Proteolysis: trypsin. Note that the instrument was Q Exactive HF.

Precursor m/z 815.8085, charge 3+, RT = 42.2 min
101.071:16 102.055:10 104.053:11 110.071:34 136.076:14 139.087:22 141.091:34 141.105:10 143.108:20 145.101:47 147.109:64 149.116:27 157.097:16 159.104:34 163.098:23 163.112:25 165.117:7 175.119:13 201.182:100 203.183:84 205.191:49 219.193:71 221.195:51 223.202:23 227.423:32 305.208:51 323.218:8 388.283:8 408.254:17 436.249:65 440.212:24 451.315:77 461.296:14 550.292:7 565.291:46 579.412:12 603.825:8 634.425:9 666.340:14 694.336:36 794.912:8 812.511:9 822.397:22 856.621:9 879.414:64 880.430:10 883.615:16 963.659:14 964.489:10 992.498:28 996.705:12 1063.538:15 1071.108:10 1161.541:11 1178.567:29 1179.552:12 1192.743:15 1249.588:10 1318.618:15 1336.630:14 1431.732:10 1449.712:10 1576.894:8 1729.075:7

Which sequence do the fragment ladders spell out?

The precursor sits at m/z 815.8085 with charge 3+, so the neutral mass is 2444.404 Da.

Reading from the C-terminal end, the y series starts at water plus a proton (19.018):
y1 451.315: +432.297 = K(+304.21)
y2 883.615: +432.300 = K(+304.21)
y3 996.705: +113.090 = L/I
Step from the final y ion to the whole peptide (MH+): 1448.71 = a gap (residues unknown)

b series, read from the N-terminus, starting from a proton (1.007):
b1 436.249: +435.242 = M with the terminal +304.21
b2 565.291: +129.042 = E
b3 694.336: +129.045 = E
b4 822.397: +128.061 = Q
b5 879.414: +57.017 = G
b6 992.498: +113.084 = L/I
b7 1063.538: +71.040 = A
b8 1178.567: +115.029 = D
b9 1249.588: +71.021 = A
b10 1336.630: +87.042 = S
b11 1449.712: +113.082 = L/I
Taking water and the last b ion from MH+ leaves 977.69 = a gap (residues unknown)

The peptide matched here is [+304.2054]-MEEQGLADASLLK[+304.2054]K[+304.2054]; its mass is calculated as 2444.408 Da. Caveat: nothing in these steps tells L from I.

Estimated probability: 99%
Annotation: 451.315: y1; 436.249: b1; 879.414: b5; 565.291: b2; 694.336: b3; 1178.567: b8; 992.498: b6; 822.397: b4; 408.254: a1; 101.071: imm(Q); 883.615: y2; 1318.618: b10-H2O; 1063.538: b7; 1336.630: b10; 666.340: a3; 996.705: y3; 1161.541: b8-NH3; 104.053: imm(M); 1249.588: b9; 102.055: imm(E); 1449.712: b11; 634.425: y6^2; 812.511: y10^2